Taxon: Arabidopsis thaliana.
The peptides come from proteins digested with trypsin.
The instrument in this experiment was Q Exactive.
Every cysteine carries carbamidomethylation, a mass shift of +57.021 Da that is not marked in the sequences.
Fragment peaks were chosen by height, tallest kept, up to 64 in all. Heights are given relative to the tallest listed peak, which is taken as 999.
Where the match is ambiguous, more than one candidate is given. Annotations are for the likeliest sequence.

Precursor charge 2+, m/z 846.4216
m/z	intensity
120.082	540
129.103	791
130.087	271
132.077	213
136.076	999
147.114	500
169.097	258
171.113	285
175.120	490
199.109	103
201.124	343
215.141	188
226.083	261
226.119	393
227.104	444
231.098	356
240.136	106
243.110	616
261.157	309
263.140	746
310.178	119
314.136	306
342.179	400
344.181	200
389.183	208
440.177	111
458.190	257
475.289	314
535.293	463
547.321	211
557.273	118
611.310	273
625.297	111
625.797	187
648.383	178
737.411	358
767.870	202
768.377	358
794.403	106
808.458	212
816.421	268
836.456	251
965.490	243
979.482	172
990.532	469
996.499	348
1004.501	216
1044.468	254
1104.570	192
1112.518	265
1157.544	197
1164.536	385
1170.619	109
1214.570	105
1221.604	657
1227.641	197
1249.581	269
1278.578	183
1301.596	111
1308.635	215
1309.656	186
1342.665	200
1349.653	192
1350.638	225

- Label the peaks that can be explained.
  immonium F 120.082, y1-H2O 129.103, y1-NH3 130.087, immonium Y 136.076, y1 147.114, b2 231.098, y2 310.178, b3 344.181, PQY internal 389.183, y4 535.293, y10++ 625.297, y5 648.383, b9 1044.468, y9 1112.518, b10 1157.544, y10 1249.581

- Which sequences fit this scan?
  TELVHFDSDLPQYK - 99%

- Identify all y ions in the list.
  y1, y2, y4, y5, y9 and y10.

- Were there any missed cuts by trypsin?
  Zero missed sites.